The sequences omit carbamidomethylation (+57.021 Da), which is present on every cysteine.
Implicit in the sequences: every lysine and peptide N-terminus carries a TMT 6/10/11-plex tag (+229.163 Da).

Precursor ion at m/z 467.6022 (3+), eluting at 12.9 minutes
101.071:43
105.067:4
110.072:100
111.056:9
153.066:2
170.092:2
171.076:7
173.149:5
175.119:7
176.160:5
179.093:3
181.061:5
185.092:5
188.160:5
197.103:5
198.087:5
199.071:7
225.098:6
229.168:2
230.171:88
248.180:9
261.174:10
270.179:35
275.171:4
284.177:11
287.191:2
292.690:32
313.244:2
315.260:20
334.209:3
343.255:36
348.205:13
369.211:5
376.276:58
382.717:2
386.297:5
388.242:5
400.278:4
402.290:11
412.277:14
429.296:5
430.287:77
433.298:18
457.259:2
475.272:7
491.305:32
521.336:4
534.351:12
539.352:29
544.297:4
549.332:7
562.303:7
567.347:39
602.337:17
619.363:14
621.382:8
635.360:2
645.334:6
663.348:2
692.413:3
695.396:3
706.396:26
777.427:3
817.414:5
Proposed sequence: ISHQSQDK
Certainty: almost certain, 99%
Alternatives: none found
Modified residues: only the fixed ones; Molecular formula: C54[13C]8H103N15[15N]2O19; Calculated mass: 1399.7825 Da; Share of listed intensity explained: 70%; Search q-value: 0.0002; Protein: 14 kDa phosphohistidine phosphatase (PHPT1, Q9NRX4); Species: Homo sapiens; Residues whose order the peaks leave open: none
Matched peaks: immonium H at 110.072; tag ion at 230.171; b2 at 430.287; y1 at 376.276; immonium Q at 101.071; b3 at 567.347; b1 at 343.255; y2 at 491.305; a3 at 539.352; y4 at 706.396; a1 at 315.260; y3-NH3 at 602.337; b2-H2O at 412.277; y3 at 619.363; b4^2 at 348.205; a2 at 402.290; b3^2 at 284.177; b3-H2O at 549.332; internal-SH at 225.098; internal-SH-CO at 197.103; b3-H2O^2 at 275.171; b5-H2O^2 at 382.717

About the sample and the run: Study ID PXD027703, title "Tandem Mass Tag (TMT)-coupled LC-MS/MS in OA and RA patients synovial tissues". Sampled organism(s): Homo sapiens. Experimental condition: run type: fraction series; material: synovial tissue; mixed groups: rheumatoid arthritis pools and osteoarthritis pools; extract: high pH reversed-phase peptide fraction. The digesting enzyme was trypsin. Spectra were acquired by HCD fragmentation; the instrument was Q Exactive.